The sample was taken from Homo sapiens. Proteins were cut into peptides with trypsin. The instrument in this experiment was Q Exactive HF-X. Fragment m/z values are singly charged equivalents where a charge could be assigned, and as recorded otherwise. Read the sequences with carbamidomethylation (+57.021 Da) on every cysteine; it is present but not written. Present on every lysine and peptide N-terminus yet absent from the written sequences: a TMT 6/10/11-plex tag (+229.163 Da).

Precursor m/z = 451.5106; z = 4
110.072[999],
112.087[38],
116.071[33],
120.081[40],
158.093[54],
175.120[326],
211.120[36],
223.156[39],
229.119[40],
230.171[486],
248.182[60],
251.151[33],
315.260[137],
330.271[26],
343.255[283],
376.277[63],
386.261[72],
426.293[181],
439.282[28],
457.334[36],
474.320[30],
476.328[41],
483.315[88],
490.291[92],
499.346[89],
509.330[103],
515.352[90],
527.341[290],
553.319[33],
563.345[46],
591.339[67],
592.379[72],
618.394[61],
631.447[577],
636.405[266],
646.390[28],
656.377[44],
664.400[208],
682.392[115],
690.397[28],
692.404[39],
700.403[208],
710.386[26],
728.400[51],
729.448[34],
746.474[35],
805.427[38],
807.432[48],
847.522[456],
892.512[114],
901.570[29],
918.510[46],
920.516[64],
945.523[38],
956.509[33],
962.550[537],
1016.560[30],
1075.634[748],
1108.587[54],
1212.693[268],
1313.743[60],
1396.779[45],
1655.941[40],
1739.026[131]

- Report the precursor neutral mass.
  M = (m/z − 1.00728) × 4 = 1802.013 Da.

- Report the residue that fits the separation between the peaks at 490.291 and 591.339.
  The difference is 101.048, which corresponds to threonine (T), residue mass 101.048.

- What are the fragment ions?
  H immonium (110.07), R-NH3 immonium (112.09), y1-NH3 (158.09), y1 (175.12), int. HL-CO (223.16), int. LD (229.12), tag ion (230.17), int. HL (251.15), a1 (315.26), b1 (343.26), b2-CH4SO (426.29), int. VK (457.33), b2 (490.29), y2-NH3 (515.35), b3-CH4SO (527.34), a3 (563.35), b3 (591.34), y3 (631.45), b4-CH4SO (664.40), a4 (700.40), b4-H2O (710.39), b4 (728.40), y4-NH3 (729.45), y4 (746.47), y5 (847.52), b6-CH4SO (892.51), y6-NH3 (945.52), b6 (956.51), y6 (962.55), y7 (1075.63), b8-CH4SO (1108.59), y8 (1212.69), y9 (1313.74), y10-CH4SO (1396.78)

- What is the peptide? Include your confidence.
  LM[Oxidation]THLDTDVKR (confidence 0.99)

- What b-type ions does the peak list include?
  b1, b2, b3, b4 and b6.

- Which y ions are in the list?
  y1, y3, y4, y5, y6, y7, y8 and y9.

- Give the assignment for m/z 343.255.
  Peak m/z 343.255 -> b1: the first residue (L), charge 1+.

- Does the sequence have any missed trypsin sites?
  1, namely after K10.